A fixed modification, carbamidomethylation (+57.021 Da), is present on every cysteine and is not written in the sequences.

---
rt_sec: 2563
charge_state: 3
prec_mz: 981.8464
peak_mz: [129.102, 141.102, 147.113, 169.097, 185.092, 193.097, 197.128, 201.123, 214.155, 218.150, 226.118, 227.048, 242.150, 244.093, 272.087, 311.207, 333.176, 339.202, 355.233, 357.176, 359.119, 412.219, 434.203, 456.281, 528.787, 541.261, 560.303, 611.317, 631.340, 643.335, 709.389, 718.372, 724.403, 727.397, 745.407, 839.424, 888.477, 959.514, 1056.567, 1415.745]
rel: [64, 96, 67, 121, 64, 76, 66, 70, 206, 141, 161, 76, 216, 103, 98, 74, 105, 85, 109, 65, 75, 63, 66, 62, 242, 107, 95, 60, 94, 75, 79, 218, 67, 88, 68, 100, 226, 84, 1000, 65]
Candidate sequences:
* QILTTTSPSLNELSSDSLPAGLSANIDAK (confidence 0.90)
Modifications: none
Molecular formula: C125H211N33O48
Precursor error: +3.0 ppm
Intensity explained: 80%
Neutral mass: 2942.517 Da
Interpreted peaks: 129.102 y1-H2O; 141.102 int. PA-CO; 147.113 y1; 169.097 int. PA; 185.092 int. SP; 201.123 y2-NH3; 214.155 a2; 218.150 y2; 226.118 int. PAG; 242.150 b2; 244.093 int. NE; 333.176 y3; 339.202 int. LPAG; 355.233 b3; 357.176 int. LNE; 412.219 int. PSLN; 456.281 b4; 528.787 y11^2; 541.261 int. PSLNE; 560.303 y5; 631.340 y6; 718.372 y7; 727.397 b7-H2O; 745.407 b7; 888.477 y9; 959.514 y10; 1056.567 y11

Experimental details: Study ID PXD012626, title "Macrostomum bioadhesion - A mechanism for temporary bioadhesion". The sample is from Macrostomum lignano. Sample conditions: strain: DV1; material: adhesive footprints. Peptides were generated by digestion with trypsin. For these measurements the instrument was Q Exactive and fragmentation was done by HCD.